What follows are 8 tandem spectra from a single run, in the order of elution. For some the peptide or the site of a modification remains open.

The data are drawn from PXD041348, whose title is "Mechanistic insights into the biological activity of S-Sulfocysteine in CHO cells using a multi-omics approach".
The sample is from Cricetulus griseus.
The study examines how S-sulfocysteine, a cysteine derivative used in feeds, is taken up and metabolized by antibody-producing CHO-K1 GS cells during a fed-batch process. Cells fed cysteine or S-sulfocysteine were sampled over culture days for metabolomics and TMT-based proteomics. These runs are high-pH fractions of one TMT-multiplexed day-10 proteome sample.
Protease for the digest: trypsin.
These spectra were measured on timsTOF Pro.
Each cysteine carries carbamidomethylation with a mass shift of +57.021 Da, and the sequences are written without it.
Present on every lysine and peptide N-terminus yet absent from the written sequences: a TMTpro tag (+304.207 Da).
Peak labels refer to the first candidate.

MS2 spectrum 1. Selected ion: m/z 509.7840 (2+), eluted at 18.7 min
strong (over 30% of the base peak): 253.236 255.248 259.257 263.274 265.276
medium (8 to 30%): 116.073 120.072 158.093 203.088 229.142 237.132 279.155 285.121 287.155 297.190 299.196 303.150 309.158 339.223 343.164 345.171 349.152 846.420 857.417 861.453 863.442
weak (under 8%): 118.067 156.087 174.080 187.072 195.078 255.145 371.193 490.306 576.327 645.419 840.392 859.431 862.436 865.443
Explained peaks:
576.327 b3
158.093 y1-NH3
255.145 y2-NH3
Proposed peptides:
1) EAAGNPR (possible)

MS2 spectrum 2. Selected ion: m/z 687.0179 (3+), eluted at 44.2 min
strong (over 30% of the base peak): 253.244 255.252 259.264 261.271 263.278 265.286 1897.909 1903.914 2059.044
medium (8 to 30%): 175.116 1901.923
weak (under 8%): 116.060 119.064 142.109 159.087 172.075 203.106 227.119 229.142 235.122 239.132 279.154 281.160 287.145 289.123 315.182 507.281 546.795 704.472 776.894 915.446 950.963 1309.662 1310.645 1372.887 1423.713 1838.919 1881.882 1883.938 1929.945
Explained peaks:
175.116 y1
704.472 y3
1423.713 y10
776.894 y11(2+)
507.281 b2
2059.044 precursor
Proposed peptides:
1) SDESGTEETDKPR (probable)
Chemical formula: C72[13C]14H141N19[15N]4O34
Order taken from the database: S1-D2, S4-D10, K11-P12

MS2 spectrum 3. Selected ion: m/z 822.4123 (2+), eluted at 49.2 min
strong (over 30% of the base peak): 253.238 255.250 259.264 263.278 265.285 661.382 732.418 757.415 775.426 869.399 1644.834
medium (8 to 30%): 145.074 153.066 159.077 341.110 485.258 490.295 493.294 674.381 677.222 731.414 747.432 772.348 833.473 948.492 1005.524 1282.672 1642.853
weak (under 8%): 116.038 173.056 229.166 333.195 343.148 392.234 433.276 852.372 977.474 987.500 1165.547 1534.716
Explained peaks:
772.348 y7
869.399 y8
433.276 b1
490.295 b2
674.381 b4
775.426 b5
852.372 y8-NH3
757.415 b5-H2O
747.432 a5
Proposed peptides:
1) QGPSTPPPQSSQE (probable)
Chemical formula: C63[13C]7H111N17[15N]2O26
Order taken from the database: P3-S4, P7-E13

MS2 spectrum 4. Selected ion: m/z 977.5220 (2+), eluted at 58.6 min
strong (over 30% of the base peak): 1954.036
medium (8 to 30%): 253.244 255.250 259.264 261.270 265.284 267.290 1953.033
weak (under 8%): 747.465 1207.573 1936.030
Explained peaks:
747.465 y4
1207.573 b9
1954.036 precursor
Proposed peptides:
1) NETAEEAGTPQAK (possible)

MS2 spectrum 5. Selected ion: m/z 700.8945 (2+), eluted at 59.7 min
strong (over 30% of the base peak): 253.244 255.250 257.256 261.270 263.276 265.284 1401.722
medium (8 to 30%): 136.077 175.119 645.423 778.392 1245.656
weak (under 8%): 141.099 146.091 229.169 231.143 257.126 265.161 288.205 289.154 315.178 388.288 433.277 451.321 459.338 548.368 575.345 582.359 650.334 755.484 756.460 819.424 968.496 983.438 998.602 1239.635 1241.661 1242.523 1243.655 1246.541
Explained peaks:
451.321 y1
582.359 y2
968.496 y6
433.277 b1
575.345 b3
819.424 b5
Proposed peptides:
1) QAAEDMK (probable)
Chemical formula: C47[13C]14H103N11[15N]4O19S
Order taken from the database: E4-D5
Another precursor seems to contribute: SEEQPTQPQQPPK/3 at m/z 701.39, with y3 645.423, b3 650.334, b4 778.392, y6 998.602

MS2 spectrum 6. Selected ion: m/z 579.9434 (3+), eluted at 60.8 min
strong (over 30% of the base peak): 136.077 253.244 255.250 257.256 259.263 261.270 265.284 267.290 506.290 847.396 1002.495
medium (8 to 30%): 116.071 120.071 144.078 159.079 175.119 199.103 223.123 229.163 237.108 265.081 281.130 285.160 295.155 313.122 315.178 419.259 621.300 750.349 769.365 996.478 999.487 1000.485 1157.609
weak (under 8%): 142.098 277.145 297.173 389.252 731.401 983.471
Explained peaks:
175.119 y1
621.300 y5
750.349 y6
847.396 y7
419.259 b1
506.290 b2
731.401 b4
Proposed peptides:
1) NSPQCPESMEVR (probable)
Chemical formula: C64[13C]7H117N19[15N]2O25S2
Organism: Cricetulus griseus
Order taken from the database: P3-Q4, S8-V11

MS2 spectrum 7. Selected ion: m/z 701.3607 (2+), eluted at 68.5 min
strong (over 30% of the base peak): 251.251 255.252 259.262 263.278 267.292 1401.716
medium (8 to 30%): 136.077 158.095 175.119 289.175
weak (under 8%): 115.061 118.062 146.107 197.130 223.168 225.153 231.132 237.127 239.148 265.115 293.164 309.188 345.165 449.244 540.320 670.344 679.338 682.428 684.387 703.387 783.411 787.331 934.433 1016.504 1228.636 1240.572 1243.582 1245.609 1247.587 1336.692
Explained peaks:
175.119 y1
934.433 y8
158.095 y1-NH3
1401.716 precursor
136.077 immonium Y
Proposed peptides:
1) YLTAEETDR (probable)
Chemical formula: C54[13C]7H97N13[15N]2O22
Organism: Cricetulus griseus
Order taken from the database: L2-D8

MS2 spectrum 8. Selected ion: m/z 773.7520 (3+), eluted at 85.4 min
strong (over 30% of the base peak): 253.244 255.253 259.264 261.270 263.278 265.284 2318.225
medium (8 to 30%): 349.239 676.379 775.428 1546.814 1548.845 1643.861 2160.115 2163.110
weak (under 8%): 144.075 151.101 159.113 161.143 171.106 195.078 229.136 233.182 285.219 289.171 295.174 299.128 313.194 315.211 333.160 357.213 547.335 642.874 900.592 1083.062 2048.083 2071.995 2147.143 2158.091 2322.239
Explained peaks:
900.592 y5
1546.814 y11
1643.861 y12
547.335 b2
676.379 b3
2048.083 b13
Proposed peptides:
1) IEEPSEEDADVPKPR (probable)
Chemical formula: C88[13C]14H165N21[15N]4O35
Order taken from the database: I1-E2, S5-D10, V11-K13, P14-R15